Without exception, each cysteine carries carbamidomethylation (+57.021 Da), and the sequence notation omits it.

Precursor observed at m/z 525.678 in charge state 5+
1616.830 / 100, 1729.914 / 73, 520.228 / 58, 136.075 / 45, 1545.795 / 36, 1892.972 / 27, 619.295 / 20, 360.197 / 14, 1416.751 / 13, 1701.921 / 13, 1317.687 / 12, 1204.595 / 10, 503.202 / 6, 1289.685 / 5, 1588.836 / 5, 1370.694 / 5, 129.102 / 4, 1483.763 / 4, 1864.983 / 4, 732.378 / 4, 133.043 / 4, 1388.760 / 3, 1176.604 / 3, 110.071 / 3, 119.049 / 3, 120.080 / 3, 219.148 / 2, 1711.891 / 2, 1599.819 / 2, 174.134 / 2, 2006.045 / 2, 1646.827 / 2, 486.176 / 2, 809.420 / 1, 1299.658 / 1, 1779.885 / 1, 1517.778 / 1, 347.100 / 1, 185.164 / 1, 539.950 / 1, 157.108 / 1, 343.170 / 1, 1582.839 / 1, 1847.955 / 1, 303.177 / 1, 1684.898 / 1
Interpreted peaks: y1 +R-(-0.98) (174.13) | y2 +E (303.18) | y3 +G (360.20) | y4 +C (520.23) | y5 +V (619.30) | y6 +L (732.38) | y15 (1711.89) | b10 (1204.60) | b11 +L (1317.69) | b12 +V (1416.75) | b13 +E (1545.80) | b14 +A (1616.83) | b15 +L (1729.91) | b16 +Y (1892.97) | b17 +L (2006.05) | y1-NH3 (157.11) | y3-NH3 (343.17) | y4-NH3 (503.20) | a2 (219.15) | a10 (1176.60) | a11 (1289.69) | a12 (1388.76) | a14 (1588.84) | a15 (1701.92) | a16 (1864.98) | int. CGE (347.10) | Imm-H (110.07) | Imm-F (120.08) | Imm-C(cam) (133.04) | Imm-Y (136.08)
Possible identities:
  FVKQHLCGPHLVEALYLVCGER-(-0.98), probability 99%
Molecular formula: C118H186N34O30S2; Intensity explained: 93%; Bonds covered: 13 of 21; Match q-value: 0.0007; From protein: Insulin-1 (Ins1, P01325); Residues: 25-46; Protein's organism: Mus musculus; Neutral mass: 2623.354 Da; Stretches of unproven order: F1-C7, G8-H10

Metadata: Organisms in this study: Homo sapiens and Mus musculus. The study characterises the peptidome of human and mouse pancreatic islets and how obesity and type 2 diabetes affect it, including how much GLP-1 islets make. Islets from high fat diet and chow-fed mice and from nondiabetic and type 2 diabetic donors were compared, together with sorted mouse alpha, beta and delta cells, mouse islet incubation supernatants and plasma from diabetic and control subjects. The spectra come from peptides that were not subjected to protease digestion. Which instrument? Q Exactive.